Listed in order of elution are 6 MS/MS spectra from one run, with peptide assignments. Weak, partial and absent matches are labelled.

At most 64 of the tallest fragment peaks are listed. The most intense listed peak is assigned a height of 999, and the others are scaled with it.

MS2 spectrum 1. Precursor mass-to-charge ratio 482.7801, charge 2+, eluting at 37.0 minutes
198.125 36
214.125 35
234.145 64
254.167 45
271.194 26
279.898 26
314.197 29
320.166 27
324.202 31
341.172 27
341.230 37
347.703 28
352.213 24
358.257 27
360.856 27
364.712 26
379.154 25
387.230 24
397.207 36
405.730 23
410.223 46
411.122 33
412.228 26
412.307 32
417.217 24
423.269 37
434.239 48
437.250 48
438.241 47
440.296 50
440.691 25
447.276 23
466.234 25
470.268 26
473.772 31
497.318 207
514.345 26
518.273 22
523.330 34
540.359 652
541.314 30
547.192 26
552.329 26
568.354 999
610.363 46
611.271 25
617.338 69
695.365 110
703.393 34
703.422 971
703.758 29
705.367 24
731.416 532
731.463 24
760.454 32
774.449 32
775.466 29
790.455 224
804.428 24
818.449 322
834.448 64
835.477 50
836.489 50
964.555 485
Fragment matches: 234.145: y2; 324.202: b3-NH3; 341.230: b3; 397.207: y3; 423.269: b4-NH3; 440.296: b4; 473.772: parent-H2O 2+; 497.318: b5; 540.359: a6; 568.354: b6; 695.365: y7; 703.422: a7; 731.416: b7; 790.455: a8; 818.449: b8; 834.448: y8-NH3; 964.555: parent
Sequence: IRAVGAYSK [very high]
Modified residues: none
Molecular formula: C43H73N13O12
Explained intensity: 77%
From protein: Protease 1 (P15636)
Order not shown by the fragments: I1-R2

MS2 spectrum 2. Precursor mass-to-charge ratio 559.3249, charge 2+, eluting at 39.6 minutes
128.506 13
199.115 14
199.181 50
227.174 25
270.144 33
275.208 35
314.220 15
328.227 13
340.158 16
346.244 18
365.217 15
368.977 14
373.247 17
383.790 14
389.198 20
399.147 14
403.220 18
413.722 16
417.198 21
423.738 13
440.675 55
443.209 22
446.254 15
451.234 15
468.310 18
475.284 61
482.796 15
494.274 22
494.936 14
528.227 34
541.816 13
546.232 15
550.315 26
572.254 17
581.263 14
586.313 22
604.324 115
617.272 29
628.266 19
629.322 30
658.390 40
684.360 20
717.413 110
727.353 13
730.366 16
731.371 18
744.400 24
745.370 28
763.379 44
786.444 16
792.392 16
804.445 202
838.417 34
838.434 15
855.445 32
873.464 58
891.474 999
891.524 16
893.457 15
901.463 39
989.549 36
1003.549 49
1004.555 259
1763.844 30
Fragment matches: 199.181: a2; 227.174: b2; 275.208: y2; 346.244: y3; 417.198: int(SSLE); 443.209: int(LEEA); 475.284: y4; 494.274: y9-NH3 2+; 550.315: parent-H2O 2+; 586.313: y5-H2O; 604.324: y5; 717.413: y6; 786.444: y7-H2O; 804.445: y7; 873.464: y8-H2O; 891.474: y8; 1004.555: y9
Sequence: LLSSLEEAKK [very high]
Modified residues: none
Molecular formula: C49H88N12O17
Explained intensity: 67%
From protein: Clusterin (CLU, P17697)
Order not shown by the fragments: none

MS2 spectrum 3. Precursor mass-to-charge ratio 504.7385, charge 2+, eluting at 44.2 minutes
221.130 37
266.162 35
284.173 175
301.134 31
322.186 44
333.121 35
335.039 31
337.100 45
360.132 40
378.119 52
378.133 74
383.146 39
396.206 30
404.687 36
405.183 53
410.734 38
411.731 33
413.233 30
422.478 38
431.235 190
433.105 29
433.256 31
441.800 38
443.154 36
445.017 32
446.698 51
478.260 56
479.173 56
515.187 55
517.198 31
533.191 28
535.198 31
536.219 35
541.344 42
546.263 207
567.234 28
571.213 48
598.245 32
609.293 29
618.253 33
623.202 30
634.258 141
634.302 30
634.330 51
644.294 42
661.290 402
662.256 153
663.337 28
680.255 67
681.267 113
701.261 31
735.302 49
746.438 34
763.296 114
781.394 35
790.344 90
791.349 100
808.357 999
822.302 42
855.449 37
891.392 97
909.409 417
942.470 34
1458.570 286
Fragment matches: 266.162: y2-H2O; 284.173: y2; 404.687: y6 2+; 431.235: y3; 446.698: y7-NH3 2+; 479.173: int(TFDD); 515.187: int(DDFH); 546.263: y4; 661.290: y5; 790.344: y6-H2O; 791.349: y6-NH3; 808.357: y6; 891.392: y7-H2O; 909.409: y7
Sequence: VTFDDFHK [very high]
Modified residues: none
Molecular formula: C47H65N11O14
Explained intensity: 54%
From protein: Major vault protein (MVP, Q3SYU9)
Order not shown by the fragments: H7-K8

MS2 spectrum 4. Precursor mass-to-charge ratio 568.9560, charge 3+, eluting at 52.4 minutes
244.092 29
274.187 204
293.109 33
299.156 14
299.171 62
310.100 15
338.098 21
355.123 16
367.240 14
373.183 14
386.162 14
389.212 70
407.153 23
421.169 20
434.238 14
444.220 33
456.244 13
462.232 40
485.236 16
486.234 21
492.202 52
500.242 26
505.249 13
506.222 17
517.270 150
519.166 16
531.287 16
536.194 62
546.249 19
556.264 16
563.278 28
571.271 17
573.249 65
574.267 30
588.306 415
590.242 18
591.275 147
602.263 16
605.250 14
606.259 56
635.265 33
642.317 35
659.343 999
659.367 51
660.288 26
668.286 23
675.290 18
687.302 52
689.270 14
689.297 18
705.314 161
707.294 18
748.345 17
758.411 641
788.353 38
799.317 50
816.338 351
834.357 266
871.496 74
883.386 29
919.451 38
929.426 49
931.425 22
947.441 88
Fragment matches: 244.092: int(EN); 274.187: y2; 293.109: int(YE); 299.171: b3; 386.162: int(AAQD); 389.212: y3; 407.153: int(YEN); 434.238: a4; 444.220: b4-H2O; 456.244: int(NELV); 462.232: b4; 500.242: y4-NH3; 506.222: int(VYEN); 517.270: y4; 536.194: int(YENE); 563.278: parent-NH3 3+; 588.306: y5; 591.275: b5; 642.317: y6-NH3; 659.343: y6; 687.302: b6-H2O; 705.314: b6; 758.411: y7; 834.357: b7; 871.496: y8; 919.451: a8; 929.426: b8-H2O; 947.441: b8
Sequence: QAVYENELVAAQDVR [moderate]

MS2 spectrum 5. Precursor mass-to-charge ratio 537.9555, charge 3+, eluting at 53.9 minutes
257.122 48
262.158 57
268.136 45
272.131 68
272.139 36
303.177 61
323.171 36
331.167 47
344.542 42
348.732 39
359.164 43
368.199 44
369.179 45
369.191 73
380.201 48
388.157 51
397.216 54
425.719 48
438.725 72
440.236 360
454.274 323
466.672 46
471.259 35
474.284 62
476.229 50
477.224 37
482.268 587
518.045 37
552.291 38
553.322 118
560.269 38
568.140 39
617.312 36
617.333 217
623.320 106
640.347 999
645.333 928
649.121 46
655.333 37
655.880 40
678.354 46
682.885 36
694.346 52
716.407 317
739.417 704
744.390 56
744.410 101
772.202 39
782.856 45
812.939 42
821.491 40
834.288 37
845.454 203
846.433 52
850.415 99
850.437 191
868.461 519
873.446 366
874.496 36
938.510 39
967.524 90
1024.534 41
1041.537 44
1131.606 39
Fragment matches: 272.139: b2; 303.177: y2; 323.171: b5 2+; 369.191: b3; 440.236: y3; 454.274: a4; 482.268: b4; 553.322: y4; 623.320: y5-NH3; 640.347: y5; 645.333: b5; 716.407: a6; 739.417: y6; 744.410: b6; 845.454: a7; 850.437: y7-H2O; 868.461: y7; 873.446: b7; 967.524: y8; 1041.537: b9-H2O
Sequence: RDPIYVEVSIHQR [very high]
Modified residues: none
Molecular formula: C71H114N22O21
Explained intensity: 74%
From protein: Zona pellucida sperm-binding protein 4 (ZP4, Q9BH11)
Order not shown by the fragments: R1-D2, Q12-R13

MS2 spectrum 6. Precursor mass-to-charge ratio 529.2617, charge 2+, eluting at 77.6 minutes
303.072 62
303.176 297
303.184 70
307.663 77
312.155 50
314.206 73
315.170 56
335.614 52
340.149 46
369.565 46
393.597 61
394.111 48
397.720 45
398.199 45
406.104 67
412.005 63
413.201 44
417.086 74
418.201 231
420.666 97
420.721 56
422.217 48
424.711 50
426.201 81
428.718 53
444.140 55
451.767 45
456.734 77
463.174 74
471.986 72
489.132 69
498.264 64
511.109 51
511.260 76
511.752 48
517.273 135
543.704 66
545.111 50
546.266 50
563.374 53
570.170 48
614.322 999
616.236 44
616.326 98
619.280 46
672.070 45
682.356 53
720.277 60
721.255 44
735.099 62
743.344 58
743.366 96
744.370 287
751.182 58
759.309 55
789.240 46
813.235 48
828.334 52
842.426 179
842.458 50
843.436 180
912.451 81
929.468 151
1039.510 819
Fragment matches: 303.176: y2; 307.663: y5 2+; 312.155: int(PVD); 315.170: b3; 413.201: y7-NH3 2+; 418.201: y3; 426.201: b4-H2O; 517.273: y4; 614.322: y5; 743.366: y6; 842.426: y7; 843.436: y7 13C; 912.451: y8-NH3; 929.468: y8
Sequence: QSVEPVDQR [very high]
Modified residues: none
Molecular formula: C43H72N14O17
Explained intensity: 41%
From protein: Major vault protein (MVP, Q3SYU9)
Order not shown by the fragments: Q8-R9

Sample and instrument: Sample source (organism): Bos taurus. Sample conditions: material: pool of 4 embryos; time: 8-12 cell stage. The proteins had been digested by trypsin. Instrument for these spectra: timsTOF.